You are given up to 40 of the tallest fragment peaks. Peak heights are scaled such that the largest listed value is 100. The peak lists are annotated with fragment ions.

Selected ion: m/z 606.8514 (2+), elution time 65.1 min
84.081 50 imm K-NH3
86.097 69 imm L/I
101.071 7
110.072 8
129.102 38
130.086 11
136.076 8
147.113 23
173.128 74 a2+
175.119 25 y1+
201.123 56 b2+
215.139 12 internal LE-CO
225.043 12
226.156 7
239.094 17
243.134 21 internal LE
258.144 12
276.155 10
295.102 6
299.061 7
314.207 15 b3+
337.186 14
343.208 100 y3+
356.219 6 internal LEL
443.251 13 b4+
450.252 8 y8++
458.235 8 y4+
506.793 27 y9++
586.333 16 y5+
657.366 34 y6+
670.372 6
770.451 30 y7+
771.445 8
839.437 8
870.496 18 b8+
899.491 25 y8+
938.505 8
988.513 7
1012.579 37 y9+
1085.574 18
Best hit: TVLELAKDPAR
P(correct): 0.99
Formula: C53H93N15O17 | Error: +0.7 ppm | Intensity explained: 73% | Bond coverage: 8 of 10 | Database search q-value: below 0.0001 | Precursor neutral mass: 1211.688 Da | Order not shown by the fragments: T1-V2, P9-A10

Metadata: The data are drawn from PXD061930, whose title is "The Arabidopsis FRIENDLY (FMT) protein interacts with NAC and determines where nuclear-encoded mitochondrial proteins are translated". The sample under study is from Arabidopsis thaliana. Recorded for this sample: material: seedlings; time: 8 days growth, 6 h biotin labelling; medium: liquid medium; extract: streptavidin-purified biotinylated proteins, on-bead trypsin digest. The digesting enzyme was trypsin. The mass spectrometer used for acquisition was Q Exactive Plus.